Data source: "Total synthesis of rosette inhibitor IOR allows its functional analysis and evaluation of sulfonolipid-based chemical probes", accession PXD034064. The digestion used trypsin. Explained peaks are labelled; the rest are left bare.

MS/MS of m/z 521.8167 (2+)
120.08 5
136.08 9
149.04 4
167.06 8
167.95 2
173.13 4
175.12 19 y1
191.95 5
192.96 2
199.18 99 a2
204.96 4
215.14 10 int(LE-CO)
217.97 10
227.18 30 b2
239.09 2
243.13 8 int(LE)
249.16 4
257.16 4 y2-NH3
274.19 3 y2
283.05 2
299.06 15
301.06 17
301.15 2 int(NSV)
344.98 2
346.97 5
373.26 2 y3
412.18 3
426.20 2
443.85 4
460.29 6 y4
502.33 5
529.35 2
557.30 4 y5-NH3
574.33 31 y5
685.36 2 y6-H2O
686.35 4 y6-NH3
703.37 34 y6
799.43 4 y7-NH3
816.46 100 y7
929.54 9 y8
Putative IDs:
* LILENSVVR, probability 0.99
Mods: none | Theoretical neutral mass: 1041.6182 Da | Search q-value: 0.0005 | Protein match: Coatomer subunit gamma (PTSG_11077, F2US27) | Position in protein: 478-486 | Taxon: Salpingoeca rosetta | Residues the ladder does not order: none